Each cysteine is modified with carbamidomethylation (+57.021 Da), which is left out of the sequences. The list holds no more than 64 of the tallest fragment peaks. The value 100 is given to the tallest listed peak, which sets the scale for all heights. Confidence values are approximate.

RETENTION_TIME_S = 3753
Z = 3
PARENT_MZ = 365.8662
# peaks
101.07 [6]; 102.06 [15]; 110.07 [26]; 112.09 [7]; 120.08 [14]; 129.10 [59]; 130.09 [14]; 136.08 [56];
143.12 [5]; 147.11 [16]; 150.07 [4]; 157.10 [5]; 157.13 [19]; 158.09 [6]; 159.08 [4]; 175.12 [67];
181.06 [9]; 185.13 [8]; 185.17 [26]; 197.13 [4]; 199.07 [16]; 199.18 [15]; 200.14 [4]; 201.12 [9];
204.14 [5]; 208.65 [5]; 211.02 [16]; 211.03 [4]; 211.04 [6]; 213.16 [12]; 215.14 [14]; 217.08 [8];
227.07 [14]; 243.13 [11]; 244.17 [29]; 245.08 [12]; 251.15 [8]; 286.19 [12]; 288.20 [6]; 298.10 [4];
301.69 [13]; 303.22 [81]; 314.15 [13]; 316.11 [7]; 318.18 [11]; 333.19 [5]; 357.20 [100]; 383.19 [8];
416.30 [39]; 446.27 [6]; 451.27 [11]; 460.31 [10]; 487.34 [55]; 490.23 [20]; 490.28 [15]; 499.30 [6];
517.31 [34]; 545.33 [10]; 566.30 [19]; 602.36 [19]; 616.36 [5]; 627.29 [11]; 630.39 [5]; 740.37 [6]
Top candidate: LLELHGDGGGK [90%]
Theoretical neutral mass: 1094.5720 Da; Intensity explained: 19%; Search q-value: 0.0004; Measured neutral mass: 1094.577 Da; Order not fixed by the main ion series: L1-E3, G6-D7
Assignments:
y(1)+ 147.11
y(2)+ 204.14
y(4)+ 318.18
y(6)+ 490.23
y(7)+ 627.29
y(7)++ 314.15
y(8)+ 740.37
y(1)-H2O+ 129.10
y(1)-NH3+ 130.09
a(2)+ 199.18
imm. E 102.06
imm. H 110.07
Likely also present: VLAIASR, charge 2, m/z 365.24; its peaks: y(1)+ 175.12, b(2)+ 213.16, y(3)+ 333.19, y(4)+ 446.27, y(5)+ 517.31, y(6)+ 630.39

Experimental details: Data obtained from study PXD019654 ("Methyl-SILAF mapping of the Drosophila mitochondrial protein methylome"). Source organism: Drosophila melanogaster. The sample was digested using trypsin. Dissociation method: HCD.